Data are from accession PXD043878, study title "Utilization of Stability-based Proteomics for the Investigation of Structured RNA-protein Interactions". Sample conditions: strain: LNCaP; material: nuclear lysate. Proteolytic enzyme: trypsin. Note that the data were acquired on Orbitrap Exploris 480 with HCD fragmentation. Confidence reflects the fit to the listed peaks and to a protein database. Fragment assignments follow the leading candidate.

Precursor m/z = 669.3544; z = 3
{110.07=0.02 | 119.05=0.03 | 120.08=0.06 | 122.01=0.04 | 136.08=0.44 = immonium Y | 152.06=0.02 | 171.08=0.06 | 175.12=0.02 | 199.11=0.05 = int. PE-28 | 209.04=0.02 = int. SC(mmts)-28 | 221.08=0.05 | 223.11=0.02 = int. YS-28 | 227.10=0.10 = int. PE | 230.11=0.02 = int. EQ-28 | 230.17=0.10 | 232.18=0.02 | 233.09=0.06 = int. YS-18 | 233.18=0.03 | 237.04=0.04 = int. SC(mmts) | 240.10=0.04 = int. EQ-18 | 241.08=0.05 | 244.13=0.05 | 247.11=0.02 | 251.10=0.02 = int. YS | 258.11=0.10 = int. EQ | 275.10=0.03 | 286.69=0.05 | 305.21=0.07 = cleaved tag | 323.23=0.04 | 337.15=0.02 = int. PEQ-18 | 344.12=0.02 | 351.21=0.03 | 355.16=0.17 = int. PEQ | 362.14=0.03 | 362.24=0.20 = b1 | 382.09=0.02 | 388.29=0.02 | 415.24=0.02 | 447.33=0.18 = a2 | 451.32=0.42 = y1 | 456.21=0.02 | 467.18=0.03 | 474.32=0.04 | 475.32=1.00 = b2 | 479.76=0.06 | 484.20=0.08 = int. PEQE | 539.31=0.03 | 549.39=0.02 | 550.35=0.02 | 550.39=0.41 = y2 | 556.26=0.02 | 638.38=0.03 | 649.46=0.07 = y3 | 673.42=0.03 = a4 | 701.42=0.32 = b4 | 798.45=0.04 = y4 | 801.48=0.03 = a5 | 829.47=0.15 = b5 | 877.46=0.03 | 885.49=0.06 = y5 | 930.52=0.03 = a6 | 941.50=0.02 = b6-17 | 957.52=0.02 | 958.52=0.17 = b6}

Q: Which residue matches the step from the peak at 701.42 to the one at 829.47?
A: For a gap of 128.05, the match is glutamine (Q), with residue mass 128.06.

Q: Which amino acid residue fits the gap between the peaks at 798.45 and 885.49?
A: Delta = 87.04; match: serine (S) (residue mass 87.03).

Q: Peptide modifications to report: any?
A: Yes. On the peptide: a TMTpro tag on the N-terminus, methylthio (MMTS) blocking on C9 and a TMTpro tag on K12.

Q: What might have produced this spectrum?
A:
1. (tmtpro)-GIPEQEYSC(mmts)VVK(tmtpro) (99%)

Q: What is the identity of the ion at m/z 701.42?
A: The peak at m/z 701.42 is b4: the first 4 residues (GIPE), charge 1+.

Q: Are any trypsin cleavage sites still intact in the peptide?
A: None.

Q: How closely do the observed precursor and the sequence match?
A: The calculated m/z equals 669.3576; accordingly, the error equals -4.8 ppm.